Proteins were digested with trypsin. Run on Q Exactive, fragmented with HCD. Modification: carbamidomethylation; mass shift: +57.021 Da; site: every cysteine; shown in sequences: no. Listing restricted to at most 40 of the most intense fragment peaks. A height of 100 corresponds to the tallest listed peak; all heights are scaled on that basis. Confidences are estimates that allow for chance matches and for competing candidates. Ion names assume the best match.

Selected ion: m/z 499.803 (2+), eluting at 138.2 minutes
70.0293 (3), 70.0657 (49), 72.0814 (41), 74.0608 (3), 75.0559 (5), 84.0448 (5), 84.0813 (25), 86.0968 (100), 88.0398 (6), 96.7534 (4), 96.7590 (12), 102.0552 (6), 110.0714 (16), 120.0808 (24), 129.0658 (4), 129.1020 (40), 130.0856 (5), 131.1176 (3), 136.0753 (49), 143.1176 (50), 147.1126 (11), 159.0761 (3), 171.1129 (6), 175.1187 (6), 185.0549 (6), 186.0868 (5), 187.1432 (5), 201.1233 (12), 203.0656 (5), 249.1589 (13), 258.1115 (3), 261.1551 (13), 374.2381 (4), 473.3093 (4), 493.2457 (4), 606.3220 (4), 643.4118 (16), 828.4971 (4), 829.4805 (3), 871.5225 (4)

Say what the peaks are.
y1 +K 147.1126, y3 +GG 261.1551, y4 +I 374.2381, y5 +V 473.3093, y7 +GI 643.4118, y9 +GQ 828.4971, b2 +GI 171.1129, y1-H2O 129.1020, y1-NH3 130.0856, a2 143.1176, int. GQ 186.0868, immonium V 72.0814, immonium Q-NH3 84.0448, immonium K-NH3 84.0813, immonium L/I 86.0968

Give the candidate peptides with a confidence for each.
GIGQGIVIGGK - 99%

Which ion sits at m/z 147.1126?
m/z 147.1126 represents y1, namely the last residue (K), charge 1+.